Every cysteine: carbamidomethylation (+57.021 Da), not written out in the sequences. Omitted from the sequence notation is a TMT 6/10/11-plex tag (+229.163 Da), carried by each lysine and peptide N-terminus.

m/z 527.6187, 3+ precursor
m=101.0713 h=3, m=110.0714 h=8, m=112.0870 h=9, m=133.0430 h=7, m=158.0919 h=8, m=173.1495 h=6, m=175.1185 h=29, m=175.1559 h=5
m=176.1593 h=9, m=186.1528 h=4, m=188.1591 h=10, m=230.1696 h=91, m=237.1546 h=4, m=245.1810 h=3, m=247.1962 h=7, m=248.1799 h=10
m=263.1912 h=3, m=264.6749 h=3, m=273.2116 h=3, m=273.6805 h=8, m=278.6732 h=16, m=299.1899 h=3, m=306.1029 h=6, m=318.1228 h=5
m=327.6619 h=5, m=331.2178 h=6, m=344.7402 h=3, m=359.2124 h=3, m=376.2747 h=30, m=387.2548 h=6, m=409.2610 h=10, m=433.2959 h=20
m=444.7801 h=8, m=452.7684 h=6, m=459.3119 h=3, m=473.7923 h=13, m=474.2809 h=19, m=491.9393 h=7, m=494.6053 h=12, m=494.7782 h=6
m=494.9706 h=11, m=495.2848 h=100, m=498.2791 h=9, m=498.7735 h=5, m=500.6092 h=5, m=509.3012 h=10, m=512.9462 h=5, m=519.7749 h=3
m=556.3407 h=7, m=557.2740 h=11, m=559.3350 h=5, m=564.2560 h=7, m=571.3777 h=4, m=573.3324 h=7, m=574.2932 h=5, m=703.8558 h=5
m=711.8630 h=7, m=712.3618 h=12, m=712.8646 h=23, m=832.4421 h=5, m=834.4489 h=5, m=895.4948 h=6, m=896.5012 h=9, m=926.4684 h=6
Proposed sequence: TKEAEQTCR
Confidence in the match: 90%
Calculated monoisotopic mass: 1579.8394 Da | Error: -3.2 ppm | Share of listed intensity explained: 29% | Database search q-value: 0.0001 | Species: Mus musculus
Assignments: 101.0713 is imm Q; 112.0870 is imm R-NH3; 133.0430 is imm C(cam); 158.0919 is y1-NH3; 175.1185 is y1; 230.1696 is intact tag; 318.1228 is y2-NH3; 331.2178 is b1; 344.7402 is b2²⁺; 409.2610 is b3²⁺; 444.7801 is b4²⁺; 509.3012 is b5²⁺; 564.2560 is y4; 573.3324 is b6²⁺

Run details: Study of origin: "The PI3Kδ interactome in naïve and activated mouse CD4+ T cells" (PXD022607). The sample derives from Mus musculus. The sample: material: CD4+ T cell blasts; extract: streptavidin affinity purification; mixed: p110δ-AviTag vs control pull-down, unstimulated vs TCR-stimulated. Protease for the digest: trypsin. Recorded with HCD fragmentation (instrument: Q Exactive Plus).